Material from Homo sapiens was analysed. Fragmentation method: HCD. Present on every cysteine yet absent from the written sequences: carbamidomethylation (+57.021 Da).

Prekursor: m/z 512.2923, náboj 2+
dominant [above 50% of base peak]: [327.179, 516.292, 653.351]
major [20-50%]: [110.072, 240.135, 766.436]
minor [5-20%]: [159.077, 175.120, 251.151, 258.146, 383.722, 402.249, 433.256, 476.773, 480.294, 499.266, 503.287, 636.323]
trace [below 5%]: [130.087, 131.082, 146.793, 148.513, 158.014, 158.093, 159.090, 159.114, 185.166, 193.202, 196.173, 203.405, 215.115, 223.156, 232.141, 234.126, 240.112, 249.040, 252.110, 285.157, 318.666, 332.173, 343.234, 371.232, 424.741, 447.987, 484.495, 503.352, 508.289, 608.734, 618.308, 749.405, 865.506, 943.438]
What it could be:
  ASVLHNGLGR, probability 99%
Formula: C43H74N16O13; Theoretical neutral mass: 1022.5621 Da; Precursor error: +7.7 ppm; Neutral mass: 1022.570 Da
Ion assignments:
y1	175.120
y2	232.141
y4	402.249
y5	516.292
y6	653.351
y6++	327.179
y7	766.436
y7++	383.722
y8	865.506
y8++	433.256
y9++	476.773
b2	159.077
b3	258.146
b4	371.232
b5	508.289
y1-NH3	158.093
y2-NH3	215.115
y5-NH3	499.266
y6-NH3	636.323
y6-NH3++	318.666
y7-NH3	749.405
y8-NH3++	424.741
b3-H2O	240.135
a2	131.082
a4	343.234
a5	480.294
parent-H2O++	503.287
LH-CO internal	223.156
LH internal	251.151
HN internal	252.110
NGL internal	285.157
imm(H)	110.072